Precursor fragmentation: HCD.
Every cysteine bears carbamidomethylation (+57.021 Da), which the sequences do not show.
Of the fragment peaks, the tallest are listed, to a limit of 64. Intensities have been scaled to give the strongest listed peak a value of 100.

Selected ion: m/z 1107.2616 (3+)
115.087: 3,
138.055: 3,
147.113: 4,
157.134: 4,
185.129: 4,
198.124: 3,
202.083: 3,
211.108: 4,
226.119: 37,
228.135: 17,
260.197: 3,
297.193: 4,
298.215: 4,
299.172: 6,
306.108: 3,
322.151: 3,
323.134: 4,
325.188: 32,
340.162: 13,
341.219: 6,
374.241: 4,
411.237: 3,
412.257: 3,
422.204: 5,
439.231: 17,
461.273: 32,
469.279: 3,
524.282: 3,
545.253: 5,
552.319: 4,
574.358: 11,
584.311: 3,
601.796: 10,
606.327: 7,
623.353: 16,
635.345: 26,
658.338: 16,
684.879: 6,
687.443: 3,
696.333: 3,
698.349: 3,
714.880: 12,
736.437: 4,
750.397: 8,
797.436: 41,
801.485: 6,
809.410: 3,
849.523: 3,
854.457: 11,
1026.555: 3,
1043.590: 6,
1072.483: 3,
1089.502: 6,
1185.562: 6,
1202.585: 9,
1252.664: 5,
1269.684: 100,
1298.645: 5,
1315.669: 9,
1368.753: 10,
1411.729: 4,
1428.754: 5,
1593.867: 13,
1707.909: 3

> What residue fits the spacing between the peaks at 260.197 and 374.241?
Observed difference: 114.044. Matching residue: asparagine (N). Residue mass: 114.043.

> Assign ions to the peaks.
y1 = 147.11, y2 = 260.20, y3 = 374.24, y4 = 461.27, y5 = 574.36, y6 = 687.44, y7 = 801.49, y9 = 1043.59, y11 = 1269.68, y11^2 = 635.35, y12 = 1368.75, y12^2 = 684.88, y14 = 1593.87, y14^2 = 797.44, y15 = 1707.91, y15^2 = 854.46, b2 = 228.14, b3 = 341.22, b4 = 469.28, b5 = 584.31, b6 = 698.35, b10 = 1089.50, b11 = 1202.59, b12 = 1315.67, b13 = 1428.75, y9-17 = 1026.56, y11-17 = 1252.66, b2-17 = 211.11, b11-17 = 1185.56, b12-17 = 1298.65, b13-17 = 1411.73, IA-28 internal = 157.13, IA internal = 185.13, PQ-28 internal = 198.12, SN internal = 202.08, PQ internal = 226.12, LIA internal = 298.22, AIN internal = 299.17, INP internal = 325.19, NPQ internal = 340.16, IAIN internal = 412.26, NPQV internal = 439.23, PENQNL internal = 696.33

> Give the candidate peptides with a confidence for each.
VQLQDNGYNGLLIAINPQVPENQNLISNIK
ID confidence: 99%